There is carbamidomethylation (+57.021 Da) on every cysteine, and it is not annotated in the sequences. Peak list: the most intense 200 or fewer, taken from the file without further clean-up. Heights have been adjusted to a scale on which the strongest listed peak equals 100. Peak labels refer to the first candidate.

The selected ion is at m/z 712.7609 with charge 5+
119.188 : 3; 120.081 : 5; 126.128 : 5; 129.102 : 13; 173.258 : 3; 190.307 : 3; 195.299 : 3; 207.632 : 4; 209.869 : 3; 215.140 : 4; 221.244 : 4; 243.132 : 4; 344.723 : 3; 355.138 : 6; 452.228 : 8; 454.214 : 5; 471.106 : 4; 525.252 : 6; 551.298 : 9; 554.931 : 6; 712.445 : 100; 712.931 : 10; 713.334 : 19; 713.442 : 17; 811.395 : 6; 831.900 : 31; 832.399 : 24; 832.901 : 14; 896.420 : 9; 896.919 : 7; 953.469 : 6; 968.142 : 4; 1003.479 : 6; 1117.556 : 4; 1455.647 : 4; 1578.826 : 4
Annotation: 452.23 y4, 551.30 y5, 831.90 y14^2, 554.93 y14^3, 896.42 y15^2, 1003.48 y17^2, 215.14 int TL, 120.08 imm(F), 832.40 y14^2 iso1, 832.90 y14^2 iso2, 896.92 y15^2 iso1
Likeliest peptide: KLQQEQFKPAEQVTLEPFERDHACVVGGYR
Confidence: 60%

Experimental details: Biological source: Arabidopsis thaliana. Two-week-old PRR9:PRR9-GFP seedlings, 5 h blue light; GFP-Trap immunoprecipitation, on-bead trypsin digestion; 20 cm EASY-Spray C18 nanoLC, 75 min gradient; Orbitrap Fusion Lumos DDA with HCD; Proteome Discoverer 2.4 with phosphorylation as variable modification. Sample details: genotype: PRR9:PRR9-GFP transgenic; material: seedlings; treatment: blue light 40 µmol m-2 s-1; time: 5 h blue light from ZT0 (ZT5); medium: MS medium with 3% sucrose; extract: GFP-Trap immunoprecipitation of PRR9-GFP, on-bead trypsin digest. Enzyme: trypsin. Instrument: Orbitrap Fusion Lumos; fragmentation: HCD.